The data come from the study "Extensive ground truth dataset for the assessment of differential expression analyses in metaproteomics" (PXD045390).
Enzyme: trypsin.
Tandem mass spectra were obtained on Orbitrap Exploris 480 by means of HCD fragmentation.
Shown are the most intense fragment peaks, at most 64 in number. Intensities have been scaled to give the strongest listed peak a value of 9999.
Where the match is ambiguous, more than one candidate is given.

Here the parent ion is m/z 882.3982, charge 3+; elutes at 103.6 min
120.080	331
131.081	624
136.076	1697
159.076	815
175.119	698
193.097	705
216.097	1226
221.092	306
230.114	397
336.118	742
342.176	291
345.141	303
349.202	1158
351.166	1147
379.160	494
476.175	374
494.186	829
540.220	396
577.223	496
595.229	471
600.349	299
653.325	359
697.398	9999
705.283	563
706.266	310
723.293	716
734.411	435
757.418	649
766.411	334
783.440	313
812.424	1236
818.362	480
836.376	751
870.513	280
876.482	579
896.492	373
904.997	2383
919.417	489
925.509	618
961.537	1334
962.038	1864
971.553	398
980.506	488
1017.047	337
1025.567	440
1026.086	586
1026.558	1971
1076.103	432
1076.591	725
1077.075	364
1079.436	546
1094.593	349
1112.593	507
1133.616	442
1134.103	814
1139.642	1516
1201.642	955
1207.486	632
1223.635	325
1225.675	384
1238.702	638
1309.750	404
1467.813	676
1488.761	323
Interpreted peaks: y1 +R 175.119 | y8 919.417 | y9 +C(+57.02) 1079.436 | y9^2 540.220 | y11 +GA 1207.486 | F immonium 120.080 | Y immonium 136.076
Best candidate: FLPGSYAQDC(+57.02)LSVGAC(+57.02)N(+0.98)GTDDLQR
Confidence: toss-up, 45%
Measured neutral mass: 2644.173 Da